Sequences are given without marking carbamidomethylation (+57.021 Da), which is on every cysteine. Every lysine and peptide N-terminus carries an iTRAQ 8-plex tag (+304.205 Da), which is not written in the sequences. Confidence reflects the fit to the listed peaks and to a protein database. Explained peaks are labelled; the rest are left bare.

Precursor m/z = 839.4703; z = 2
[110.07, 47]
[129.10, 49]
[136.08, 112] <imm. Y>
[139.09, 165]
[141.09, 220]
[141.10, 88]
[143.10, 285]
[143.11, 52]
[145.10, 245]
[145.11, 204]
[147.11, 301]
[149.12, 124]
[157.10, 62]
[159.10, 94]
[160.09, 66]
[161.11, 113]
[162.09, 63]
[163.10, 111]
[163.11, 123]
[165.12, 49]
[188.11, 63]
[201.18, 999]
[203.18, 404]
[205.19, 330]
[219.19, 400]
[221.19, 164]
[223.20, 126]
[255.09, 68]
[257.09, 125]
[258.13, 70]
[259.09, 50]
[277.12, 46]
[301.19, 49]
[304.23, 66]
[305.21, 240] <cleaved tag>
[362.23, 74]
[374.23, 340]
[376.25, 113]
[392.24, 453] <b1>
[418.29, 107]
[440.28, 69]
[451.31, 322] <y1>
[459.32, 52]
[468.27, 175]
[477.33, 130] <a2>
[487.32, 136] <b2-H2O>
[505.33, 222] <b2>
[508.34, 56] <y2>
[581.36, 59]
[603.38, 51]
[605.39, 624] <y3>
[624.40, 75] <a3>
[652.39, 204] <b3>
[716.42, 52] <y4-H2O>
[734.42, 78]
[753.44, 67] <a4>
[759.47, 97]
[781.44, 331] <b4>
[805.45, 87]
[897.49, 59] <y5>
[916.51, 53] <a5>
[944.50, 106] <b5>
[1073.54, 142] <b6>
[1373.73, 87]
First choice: SIFEYEPGK
Posterior probability: 99%
Modified residues: only the fixed ones
Calculated mass: 1676.9235 Da
Precursor mass error: +1.5 ppm
Intensity explained: 33%
Backbone bonds with an ion: 8 of 8
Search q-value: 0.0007
Organism: Homo sapiens
Order not fixed by the main ion series: none

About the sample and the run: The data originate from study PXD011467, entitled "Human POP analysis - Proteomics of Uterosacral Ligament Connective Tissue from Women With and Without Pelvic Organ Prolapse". Sample species: Homo sapiens. Sample conditions: material: uterosacral ligament connective tissue. enzyme=trypsin. Mass spectrometer used: Q Exactive.